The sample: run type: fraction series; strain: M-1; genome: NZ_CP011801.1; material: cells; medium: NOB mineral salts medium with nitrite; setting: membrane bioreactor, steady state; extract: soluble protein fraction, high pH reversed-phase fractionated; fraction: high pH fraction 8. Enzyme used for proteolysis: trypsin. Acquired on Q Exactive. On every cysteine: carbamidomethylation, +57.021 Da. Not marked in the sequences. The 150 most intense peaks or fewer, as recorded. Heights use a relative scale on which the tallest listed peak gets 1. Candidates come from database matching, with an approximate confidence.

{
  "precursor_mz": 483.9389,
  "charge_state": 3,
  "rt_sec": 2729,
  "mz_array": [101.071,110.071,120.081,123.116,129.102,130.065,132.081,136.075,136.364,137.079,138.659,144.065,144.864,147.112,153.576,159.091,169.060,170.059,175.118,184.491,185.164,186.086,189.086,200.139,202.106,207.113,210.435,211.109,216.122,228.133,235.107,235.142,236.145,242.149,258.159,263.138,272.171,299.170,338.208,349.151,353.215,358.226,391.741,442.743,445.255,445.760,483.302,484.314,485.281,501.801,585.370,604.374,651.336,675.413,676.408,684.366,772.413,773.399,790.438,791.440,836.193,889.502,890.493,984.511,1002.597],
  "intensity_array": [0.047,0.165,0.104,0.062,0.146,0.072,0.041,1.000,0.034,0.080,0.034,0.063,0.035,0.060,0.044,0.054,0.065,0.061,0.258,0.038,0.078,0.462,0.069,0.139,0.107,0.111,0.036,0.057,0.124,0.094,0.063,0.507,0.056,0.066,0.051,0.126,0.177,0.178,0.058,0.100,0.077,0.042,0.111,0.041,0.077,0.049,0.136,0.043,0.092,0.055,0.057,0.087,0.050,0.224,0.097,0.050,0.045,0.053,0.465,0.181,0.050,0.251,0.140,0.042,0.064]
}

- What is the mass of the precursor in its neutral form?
  Applying (m/z − 1.00728) × 3 yields 1448.795 Da.

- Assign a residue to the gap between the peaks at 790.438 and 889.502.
  For a gap of 99.064, the match is valine (V), with residue mass 99.068.

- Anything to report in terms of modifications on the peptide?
  No, there is none to report.

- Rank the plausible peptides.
  VYANLVDASTLKR
Estimated confidence: 99%

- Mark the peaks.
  [(136.075, "immonium Y"), (235.142, "a2"), (790.438, "y7"), (186.086, "internal AN"), (175.118, "y1"), (889.502, "y8"), (675.413, "y6"), (791.440, "y7 isotope"), (299.170, "internal ANL"), (200.139, "y3-NH3++"), (263.138, "b2"), (207.113, "internal YA-CO"), (349.151, "internal YAN"), (228.133, "internal NL"), (604.374, "y5"), (137.079, "immonium Y isotope"), (445.255, "y8++"), (189.086, "internal ST"), (1002.597, "y9"), (235.107, "internal YA"), (338.208, "y6++"), (236.145, "a2 isotope"), (501.801, "y9++"), (773.399, "y7-NH3"), (445.760, "y8++ isotope"), (772.413, "y7-H2O")]

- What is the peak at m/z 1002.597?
  Assignment for m/z 1002.597: y9, i.e. the last 9 residues (LVDASTLKR), charge 1+.

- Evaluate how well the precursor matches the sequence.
  Theory gives m/z 483.9402; the error is then -2.7 ppm.

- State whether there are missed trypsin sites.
  1, after K12.

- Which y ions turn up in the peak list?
  y1, y5, y6, y7, y8 and y9.